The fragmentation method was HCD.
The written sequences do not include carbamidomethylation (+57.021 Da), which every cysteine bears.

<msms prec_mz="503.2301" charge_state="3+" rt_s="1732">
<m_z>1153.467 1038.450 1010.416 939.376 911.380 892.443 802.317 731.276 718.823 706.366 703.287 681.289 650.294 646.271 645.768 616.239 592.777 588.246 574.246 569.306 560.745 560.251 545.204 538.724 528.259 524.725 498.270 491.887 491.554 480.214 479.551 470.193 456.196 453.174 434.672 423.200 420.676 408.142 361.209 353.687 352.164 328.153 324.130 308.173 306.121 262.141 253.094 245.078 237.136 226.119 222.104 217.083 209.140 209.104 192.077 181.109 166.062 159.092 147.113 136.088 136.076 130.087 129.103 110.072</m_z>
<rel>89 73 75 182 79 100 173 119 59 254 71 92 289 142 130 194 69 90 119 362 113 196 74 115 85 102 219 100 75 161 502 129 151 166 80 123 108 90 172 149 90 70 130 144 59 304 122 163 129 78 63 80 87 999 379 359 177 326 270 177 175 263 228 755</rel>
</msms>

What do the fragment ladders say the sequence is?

The precursor's neutral mass is 1506.668 Da, given m/z 503.2301 and charge 3+.

y ladder as read from the C-terminus, with water plus a proton (19.018) as the base:
y1 147.113: +128.095 = K
y2 262.141: +115.028 = D
y3 361.209: +99.068 = V
y4 498.270: +137.061 = H
y5 569.306: +71.036 = A
y6 706.366: +137.060 = H
y7 892.443: +186.077 = W
Going from the last y ion to the whole peptide (MH+): 615.23 = an unresolved gap

b ladder from the N-terminus, baseline proton = 1.007:
b2 209.104: +208.097 = possibly A + H (order not shown)
b3 324.130: +115.026 = D
b4 453.174: +129.044 = E
b5 616.239: +163.065 = Y
b6 802.317: +186.078 = W
b7 939.376: +137.059 = H
b8 1010.416: +71.040 = A

These singly charged ions give only part of the sequence: [208.097 Da]DEYWHAHVDK.

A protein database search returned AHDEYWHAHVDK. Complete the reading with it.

The gap of 208.097 is AH, calculated 208.096.
Total: 1506.664 Da calculated, 1506.668 Da from the precursor.

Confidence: confident, 99%
Identified fragments: 110.072 -> imm. H, 129.103 -> y1-H2O, 130.087 -> y1-NH3, 136.076 -> imm. Y, 147.113 -> y1, 159.092 -> imm. W, 181.109 -> y3++, 209.104 -> b2, 209.140 -> internal HV-CO, 217.083 -> internal DE-CO, 237.136 -> internal HV, 245.078 -> internal DE, 253.094 -> internal HD, 262.141 -> y2, 306.121 -> b3-H2O, 308.173 -> internal AHV, 324.130 -> b3, 352.164 -> internal HVD, 353.687 -> y6++, 361.209 -> y3, 408.142 -> internal DEY, 423.200 -> internal AHVD, 453.174 -> b4, 470.193 -> b7++, 479.551 -> y11+++, 498.270 -> y4, 528.259 -> y8++, 545.204 -> internal HDEY, 569.306 -> y5, 574.246 -> b9++, 588.246 -> a5, 592.777 -> y9++, 616.239 -> b5, 650.294 -> y10++, 681.289 -> b11++, 706.366 -> y6, 718.823 -> y11++, 802.317 -> b6, 892.443 -> y7, 911.380 -> a7, 939.376 -> b7, 1010.416 -> b8